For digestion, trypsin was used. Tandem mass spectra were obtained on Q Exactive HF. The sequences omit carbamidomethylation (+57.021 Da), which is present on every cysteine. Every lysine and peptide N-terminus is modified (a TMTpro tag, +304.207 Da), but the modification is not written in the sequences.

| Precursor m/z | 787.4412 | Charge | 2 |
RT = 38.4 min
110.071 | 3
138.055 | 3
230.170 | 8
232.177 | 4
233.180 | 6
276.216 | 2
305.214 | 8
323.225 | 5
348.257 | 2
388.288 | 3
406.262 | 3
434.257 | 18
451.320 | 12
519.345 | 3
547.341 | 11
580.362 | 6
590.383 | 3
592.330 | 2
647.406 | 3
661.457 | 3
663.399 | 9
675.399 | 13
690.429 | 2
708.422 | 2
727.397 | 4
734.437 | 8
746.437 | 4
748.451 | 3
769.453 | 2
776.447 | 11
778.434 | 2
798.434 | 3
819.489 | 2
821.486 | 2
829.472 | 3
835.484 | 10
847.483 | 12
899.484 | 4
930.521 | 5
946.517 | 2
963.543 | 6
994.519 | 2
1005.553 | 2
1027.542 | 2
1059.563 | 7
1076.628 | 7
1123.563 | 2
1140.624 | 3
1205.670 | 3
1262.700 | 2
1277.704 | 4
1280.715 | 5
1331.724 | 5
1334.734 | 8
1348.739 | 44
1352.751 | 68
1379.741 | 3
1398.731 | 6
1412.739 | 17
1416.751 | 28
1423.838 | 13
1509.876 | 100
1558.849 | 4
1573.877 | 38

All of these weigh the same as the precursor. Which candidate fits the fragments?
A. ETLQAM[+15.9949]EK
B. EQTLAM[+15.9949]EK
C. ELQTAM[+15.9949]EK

Choose C, ELQTAM[+15.9949]EK. b and y ions that find a matching peak: 10 for A, 10 for B and 14 for C.

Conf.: near certain
Annotated peaks:
* 305.214 = whole tag
* 406.262 = a1
* 434.257 = b1
* 451.320 = y1
* 519.345 = a2
* 547.341 = b2
* 580.362 = y2
* 647.406 = a3
* 663.399 = y3-CH4SO
* 675.399 = b3
* 727.397 = y3
* 734.437 = y4-CH4SO
* 748.451 = a4
* 776.447 = b4
* 778.434 = p-H2O++
* 798.434 = y4
* 819.489 = a5
* 829.472 = b5-H2O
* 835.484 = y5-CH4SO
* 847.483 = b5
* 899.484 = y5
* 930.521 = b6-CH4SO
* 963.543 = y6-CH4SO
* 994.519 = b6
* 1027.542 = y6
* 1059.563 = b7-CH4SO
* 1076.628 = y7-CH4SO
* 1123.563 = b7
* 1140.624 = y7
* 1573.877 = p